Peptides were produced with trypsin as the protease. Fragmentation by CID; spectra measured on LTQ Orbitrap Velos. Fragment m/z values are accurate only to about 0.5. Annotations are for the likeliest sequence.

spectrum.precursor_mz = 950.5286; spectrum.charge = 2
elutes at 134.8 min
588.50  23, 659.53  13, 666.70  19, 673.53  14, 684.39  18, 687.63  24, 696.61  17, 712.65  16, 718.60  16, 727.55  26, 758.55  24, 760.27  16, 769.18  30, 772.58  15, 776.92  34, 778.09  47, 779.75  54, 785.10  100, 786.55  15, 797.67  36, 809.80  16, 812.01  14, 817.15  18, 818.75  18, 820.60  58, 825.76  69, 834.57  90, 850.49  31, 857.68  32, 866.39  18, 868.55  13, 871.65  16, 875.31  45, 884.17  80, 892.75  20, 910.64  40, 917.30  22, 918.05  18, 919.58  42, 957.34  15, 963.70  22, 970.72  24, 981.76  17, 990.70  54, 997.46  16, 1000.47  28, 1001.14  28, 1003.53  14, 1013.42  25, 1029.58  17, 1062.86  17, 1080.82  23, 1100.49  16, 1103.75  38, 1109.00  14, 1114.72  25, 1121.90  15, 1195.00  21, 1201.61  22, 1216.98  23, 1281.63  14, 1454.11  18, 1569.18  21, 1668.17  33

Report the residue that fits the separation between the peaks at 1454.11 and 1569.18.
Gap 115.07: aspartate (D), residue mass 115.03.

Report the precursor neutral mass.
The calculation (m/z − 1.00728) × 2 returns 1899.043 Da.

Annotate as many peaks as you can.
y7 at 820.60 | y8 +V at 919.58 | y9 +A at 990.70 | y10 +I at 1103.75 | y11 +I at 1216.98 | y14²⁺ +GEL at 758.55 | b8 at 797.67 | b9 +I at 910.64 | b10 +A at 981.76 | b11 +V at 1080.82 | b12 +N at 1195.00 | b14 +KM at 1454.11 | b15 +D at 1569.18 | b15²⁺ at 785.10 | b16 +V at 1668.17 | b17²⁺ +V at 884.17 | b9-H2O at 892.75 | b10-H2O at 963.70 | b11-H2O at 1062.86 | b16²⁺ or y16-H2O²⁺ at 834.57

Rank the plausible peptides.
{"TLGIGELIIAVNKMDVVD": "99%"}

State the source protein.
Elongation factor 1-alpha (tuf, A0A6C0USX6), residues 134 to 151 (other genes whose proteins hold it: 1).

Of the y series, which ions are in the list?
y7, y8, y9, y10, y11 and y14.

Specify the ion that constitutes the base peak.
For m/z 785.10, the assignment is b15²⁺: the first 15 residues (TLGIGELIIAVNKMD), charge 2+.